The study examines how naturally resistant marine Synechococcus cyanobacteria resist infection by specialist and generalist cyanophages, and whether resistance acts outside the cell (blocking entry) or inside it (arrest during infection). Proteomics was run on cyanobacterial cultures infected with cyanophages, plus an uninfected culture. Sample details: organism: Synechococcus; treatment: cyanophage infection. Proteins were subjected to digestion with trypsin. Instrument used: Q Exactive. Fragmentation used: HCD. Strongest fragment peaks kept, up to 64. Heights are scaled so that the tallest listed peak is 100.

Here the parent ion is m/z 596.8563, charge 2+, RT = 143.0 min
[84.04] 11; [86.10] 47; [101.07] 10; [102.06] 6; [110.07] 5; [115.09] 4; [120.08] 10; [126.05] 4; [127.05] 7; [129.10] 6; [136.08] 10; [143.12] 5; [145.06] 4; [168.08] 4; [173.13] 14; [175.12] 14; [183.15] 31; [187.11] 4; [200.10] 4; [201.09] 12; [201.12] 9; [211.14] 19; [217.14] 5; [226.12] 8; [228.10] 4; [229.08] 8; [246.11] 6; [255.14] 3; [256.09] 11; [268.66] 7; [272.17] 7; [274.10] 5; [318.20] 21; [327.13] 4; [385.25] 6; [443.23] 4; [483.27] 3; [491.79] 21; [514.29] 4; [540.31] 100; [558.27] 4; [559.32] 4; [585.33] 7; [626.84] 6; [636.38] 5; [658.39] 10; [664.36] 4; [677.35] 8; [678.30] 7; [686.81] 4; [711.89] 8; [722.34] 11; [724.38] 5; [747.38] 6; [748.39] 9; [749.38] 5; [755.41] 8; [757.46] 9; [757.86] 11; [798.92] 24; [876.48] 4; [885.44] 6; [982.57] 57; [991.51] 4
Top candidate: LPPQVVEAALR (prob. 99%)
Formula: C54H93N15O15 | Mass error: +0.4 ppm | Intensity explained: 52% | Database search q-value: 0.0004
Assigned peaks: 84.04 Imm-E-H2O, 86.10 Imm-L/I, 101.07 Imm-Q, 102.06 Imm-E, 175.12 y1, 183.15 a2, 201.09 int. EA, 211.14 b2, 226.12 int. PQ, 483.27 y9-NH3 2+, 491.79 y9 2+, 540.31 y10 2+, 559.32 y5, 658.39 y6, 757.46 y7, 982.57 y9